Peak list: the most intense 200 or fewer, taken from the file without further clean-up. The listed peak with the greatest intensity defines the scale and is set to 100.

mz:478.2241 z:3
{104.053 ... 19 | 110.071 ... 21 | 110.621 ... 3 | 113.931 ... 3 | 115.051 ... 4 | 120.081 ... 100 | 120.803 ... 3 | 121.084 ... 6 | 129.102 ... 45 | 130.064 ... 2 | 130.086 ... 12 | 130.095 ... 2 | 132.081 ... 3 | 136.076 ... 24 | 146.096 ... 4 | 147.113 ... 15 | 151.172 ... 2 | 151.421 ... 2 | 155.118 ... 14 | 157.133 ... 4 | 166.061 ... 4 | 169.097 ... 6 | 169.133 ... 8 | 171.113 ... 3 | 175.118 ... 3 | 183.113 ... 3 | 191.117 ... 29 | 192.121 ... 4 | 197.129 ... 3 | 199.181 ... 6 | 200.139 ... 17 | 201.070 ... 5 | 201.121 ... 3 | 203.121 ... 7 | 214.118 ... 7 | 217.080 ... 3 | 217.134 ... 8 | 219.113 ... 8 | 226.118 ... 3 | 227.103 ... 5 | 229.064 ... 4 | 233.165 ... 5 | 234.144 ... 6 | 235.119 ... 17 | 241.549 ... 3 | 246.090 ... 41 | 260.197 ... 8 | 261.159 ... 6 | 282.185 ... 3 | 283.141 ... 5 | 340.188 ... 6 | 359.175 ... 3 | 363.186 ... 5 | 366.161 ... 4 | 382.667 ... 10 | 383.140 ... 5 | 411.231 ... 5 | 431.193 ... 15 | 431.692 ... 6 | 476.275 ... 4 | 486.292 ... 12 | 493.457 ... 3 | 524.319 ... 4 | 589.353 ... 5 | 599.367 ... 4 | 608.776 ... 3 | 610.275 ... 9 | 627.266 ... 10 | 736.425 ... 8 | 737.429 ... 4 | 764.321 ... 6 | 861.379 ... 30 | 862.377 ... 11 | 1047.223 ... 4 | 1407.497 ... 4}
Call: GGVMNLPHMLC[Methylthio]SK (0.99)
Modified residues: methylthio (MMTS) blocking on C11 | Molecular formula: C59H101N17O16S4 | Calculated monoisotopic mass: 1431.6495 Da | Error: +0.7 ppm | Taxon: Diaphorina citri | Order taken from the database: M4-L6, M9-L10
Ion assignments: 147.113 is y1, 234.144 is y2, 383.140 is y3, 627.266 is y5, 764.321 is y6, 382.667 is y6 2+, 861.379 is y7, 431.193 is y7 2+, 610.275 is y10 2+, 115.051 is b2, 214.118 is b3, 129.102 is y1-H2O, 130.086 is y1-NH3, 359.175 is internal-MNL, 366.161 is internal-PHM, 104.053 is Imm-M, 110.071 is Imm-H, 431.692 is y7 2+ M+1, 862.377 is y7 M+1

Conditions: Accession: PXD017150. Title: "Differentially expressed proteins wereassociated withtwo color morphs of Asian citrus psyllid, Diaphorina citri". organism=Diaphorina citri. Digestion: trypsin. Data acquired on Q Exactive.